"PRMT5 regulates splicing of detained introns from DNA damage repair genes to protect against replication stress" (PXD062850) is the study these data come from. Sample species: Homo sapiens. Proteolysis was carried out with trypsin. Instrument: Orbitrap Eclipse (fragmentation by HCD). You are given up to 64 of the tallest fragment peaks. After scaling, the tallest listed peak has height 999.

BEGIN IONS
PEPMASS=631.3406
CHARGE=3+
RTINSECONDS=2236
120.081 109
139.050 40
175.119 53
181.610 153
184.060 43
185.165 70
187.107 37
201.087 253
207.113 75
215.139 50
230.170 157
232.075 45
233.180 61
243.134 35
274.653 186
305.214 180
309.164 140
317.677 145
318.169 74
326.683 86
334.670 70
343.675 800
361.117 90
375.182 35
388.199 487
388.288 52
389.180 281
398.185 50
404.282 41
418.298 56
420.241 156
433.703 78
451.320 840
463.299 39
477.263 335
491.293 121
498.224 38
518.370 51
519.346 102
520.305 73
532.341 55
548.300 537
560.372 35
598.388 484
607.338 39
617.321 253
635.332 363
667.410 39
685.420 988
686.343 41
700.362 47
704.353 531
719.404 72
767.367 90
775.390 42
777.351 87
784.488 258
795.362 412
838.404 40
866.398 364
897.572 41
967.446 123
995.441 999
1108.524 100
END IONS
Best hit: [+304.2071]-DGASC[+57.0215]AELVSFK[+304.2071], high, 99%
Modified residues: a TMTpro tag on the N-terminus, carbamidomethylation on C5 and a TMTpro tag on K12 | Error: -0.4 ppm | Cleavages seen: 11 of 11 | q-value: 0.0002 | Species: Homo sapiens | Neutral mass: 1891.000 Da | Order not shown by the fragments: none
Peak identities: 120.08 [imm. F] | 187.11 [int(VS)] | 201.09 [int(AE)] | 215.14 [int(EL-CO)] | 232.08 [int(C[+57.0215]A)] | 243.13 [int(EL)] | 305.21 [cleaved tag] | 361.12 [int(C[+57.0215]AE)] | 420.24 [b1] | 451.32 [y1] | 477.26 [b2] | 520.31 [a3] | 548.30 [b3] | 598.39 [y2] | 607.34 [a4] | 617.32 [b4-H2O] | 635.33 [b4] | 667.41 [y3-H2O] | 685.42 [y3] | 767.37 [a5] | 777.35 [b5-H2O] | 784.49 [y4] | 795.36 [b5] | 838.40 [a6] | 866.40 [b6] | 897.57 [y5] | 967.45 [a7] | 995.44 [b7] | 1108.52 [b8]